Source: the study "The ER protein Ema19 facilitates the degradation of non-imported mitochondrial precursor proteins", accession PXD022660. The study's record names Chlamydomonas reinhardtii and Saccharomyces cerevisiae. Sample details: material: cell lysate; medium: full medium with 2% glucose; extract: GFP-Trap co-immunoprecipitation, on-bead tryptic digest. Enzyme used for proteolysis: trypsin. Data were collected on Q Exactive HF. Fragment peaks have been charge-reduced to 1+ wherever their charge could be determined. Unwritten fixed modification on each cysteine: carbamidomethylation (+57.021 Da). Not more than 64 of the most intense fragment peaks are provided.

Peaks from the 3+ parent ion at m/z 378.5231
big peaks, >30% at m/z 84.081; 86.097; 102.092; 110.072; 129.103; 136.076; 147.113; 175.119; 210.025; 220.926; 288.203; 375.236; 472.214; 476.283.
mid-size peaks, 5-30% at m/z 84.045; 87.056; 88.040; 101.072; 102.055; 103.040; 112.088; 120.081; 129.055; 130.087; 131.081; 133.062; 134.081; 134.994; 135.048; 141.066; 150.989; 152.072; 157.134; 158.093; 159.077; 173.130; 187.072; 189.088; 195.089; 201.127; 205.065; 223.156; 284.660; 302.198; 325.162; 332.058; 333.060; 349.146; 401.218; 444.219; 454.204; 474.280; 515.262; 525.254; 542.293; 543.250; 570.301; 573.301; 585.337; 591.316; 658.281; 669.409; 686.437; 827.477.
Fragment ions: 175.119: y1, 288.203: y2, 375.236: y3, 476.283: y4, 591.316: y5, 472.214: b4, 543.250: b5, 658.281: b6, 158.093: y1-NH3, 573.301: y5-H2O, 325.162: b3-H2O, 454.204: b4-H2O, 102.055: a1, 444.219: a4, 84.045: immonium E-H2O, 86.097: immonium L/I, 88.040: immonium D, 112.088: immonium R-NH3
Call: ERGEADTSLR (99%)
Modified residues: none
Formula: C44H76N16O19
Precursor mass error: +0.2 ppm
Protein: Actin-related protein 3 (ARP3, P47117)
Protein positions: 248-257
Organism: Saccharomyces cerevisiae
Order not fixed by the main ion series: E1-E4